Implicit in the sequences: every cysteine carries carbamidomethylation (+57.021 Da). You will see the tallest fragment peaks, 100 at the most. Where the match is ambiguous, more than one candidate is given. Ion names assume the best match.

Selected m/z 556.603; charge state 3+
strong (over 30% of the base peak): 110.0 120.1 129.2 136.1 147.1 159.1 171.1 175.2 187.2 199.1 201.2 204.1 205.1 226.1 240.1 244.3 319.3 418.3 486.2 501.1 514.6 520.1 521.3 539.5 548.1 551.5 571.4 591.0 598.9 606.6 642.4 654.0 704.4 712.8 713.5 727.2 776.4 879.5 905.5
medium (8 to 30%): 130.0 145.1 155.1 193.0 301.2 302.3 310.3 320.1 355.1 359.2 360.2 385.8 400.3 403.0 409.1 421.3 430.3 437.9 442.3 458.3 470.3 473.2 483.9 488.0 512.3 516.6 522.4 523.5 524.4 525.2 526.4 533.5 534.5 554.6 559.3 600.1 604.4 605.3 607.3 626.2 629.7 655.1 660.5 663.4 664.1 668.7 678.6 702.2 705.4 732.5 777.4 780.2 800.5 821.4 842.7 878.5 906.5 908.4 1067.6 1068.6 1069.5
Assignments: 129.2 y1-H2O; 136.1 immonium Y; 145.1 b2; 147.1 y1; 159.1 immonium W; 204.1 y2; 244.3 b3; 301.2 y3-H2O or b6^2; 319.3 y3; 418.3 y4; 598.9 y10^2; 604.4 y5; 663.4 y11^2; 712.8 y12^2; 776.4 y7; 777.4 y7 iso1; 905.5 y8; 906.5 y8 iso1; 1068.6 y9
Likeliest peptide: GSVVEKYEGDWVN[+0.9840]GK [fairly high, 95%]
Modifications: deamidation on N13
Elemental formula: C74H110N18O26
Calculated mass: 1666.7839 Da
Intensity explained: 26%
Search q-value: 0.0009
From protein: Membrane occupation and recognition nexus protein MORN1 (MORN1, A0A125YJY8)
Position in protein: 144-158
Species: Toxoplasma gondii
Observed mass: 1666.787 Da

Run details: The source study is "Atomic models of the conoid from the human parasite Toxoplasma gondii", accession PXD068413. Sampled organism(s): Toxoplasma gondii. Protein digestion was performed with trypsin. The peptides were measured on Orbitrap Eclipse. Fragment tolerance: 0.5 m/z.